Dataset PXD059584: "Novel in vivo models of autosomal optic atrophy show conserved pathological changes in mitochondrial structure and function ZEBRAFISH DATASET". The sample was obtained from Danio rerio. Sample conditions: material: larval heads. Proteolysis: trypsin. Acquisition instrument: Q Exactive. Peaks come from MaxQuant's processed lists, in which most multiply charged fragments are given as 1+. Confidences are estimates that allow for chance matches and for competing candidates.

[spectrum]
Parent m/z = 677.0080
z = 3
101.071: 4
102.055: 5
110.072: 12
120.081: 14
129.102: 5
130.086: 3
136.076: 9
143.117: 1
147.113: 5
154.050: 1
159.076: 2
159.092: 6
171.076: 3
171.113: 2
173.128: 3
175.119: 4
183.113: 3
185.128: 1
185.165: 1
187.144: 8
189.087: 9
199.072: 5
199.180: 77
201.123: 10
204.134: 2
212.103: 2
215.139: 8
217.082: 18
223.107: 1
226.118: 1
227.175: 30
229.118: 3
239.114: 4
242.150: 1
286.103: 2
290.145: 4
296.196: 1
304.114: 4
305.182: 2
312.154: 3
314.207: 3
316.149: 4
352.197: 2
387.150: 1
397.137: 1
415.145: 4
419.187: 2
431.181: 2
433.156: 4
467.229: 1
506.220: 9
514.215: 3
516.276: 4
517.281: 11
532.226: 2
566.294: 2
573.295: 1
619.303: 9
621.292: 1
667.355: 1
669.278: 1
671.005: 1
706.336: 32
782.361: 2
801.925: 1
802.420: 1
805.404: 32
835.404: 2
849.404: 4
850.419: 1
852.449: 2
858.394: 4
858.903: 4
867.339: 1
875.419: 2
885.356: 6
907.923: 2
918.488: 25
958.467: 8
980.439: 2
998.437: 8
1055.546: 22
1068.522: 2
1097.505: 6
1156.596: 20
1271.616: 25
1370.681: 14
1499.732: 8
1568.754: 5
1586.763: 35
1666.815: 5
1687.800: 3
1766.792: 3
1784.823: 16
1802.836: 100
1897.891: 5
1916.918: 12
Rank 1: ILSESEVDTHLVSLSERD
Posterior probability: 0.99
Runners-up: none in contention
PTMs: none
Theoretical neutral mass: 2028.0011 Da
Mass error: +0.5 ppm
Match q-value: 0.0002
From protein: Proteasome subunit alpha type (psma6b, Q6DGY8)
Position in protein: 229-246
Order not fixed by the main ion series: R17-D18
Matched peaks: 102.055 [E immonium] | 110.072 [H immonium] | 173.128 [internal LS-CO] | 183.113 [internal LS-H2O] | 189.087 [internal SE-CO] | 199.072 [internal SE-H2O] | 199.180 [a2] | 201.123 [internal LS] | 217.082 [internal SE] | 227.175 [b2] | 229.118 [internal EV] | 239.114 [internal TH] | 286.103 [internal SES-H2O] | 290.145 [y2] | 296.196 [b3-H2O] | 304.114 [internal SES] | 314.207 [b3] | 316.149 [internal SEV] | 352.197 [internal THL] | 419.187 [y3] | 433.156 [internal SESE] | 506.220 [y4] | 619.303 [y5] | 671.005 [precursor-H2O(3+)] | 706.336 [y6] | 805.404 [y7] | 849.404 [y15-H2O(2+)] | 918.488 [y8] | 958.467 [y17(2+)] | 1055.546 [y9] | 1156.596 [y10] | 1271.616 [y11] | 1370.681 [y12] | 1499.732 [y13] | 1568.754 [y14-H2O] | 1586.763 [y14] | 1784.823 [y16-H2O] | 1802.836 [y16]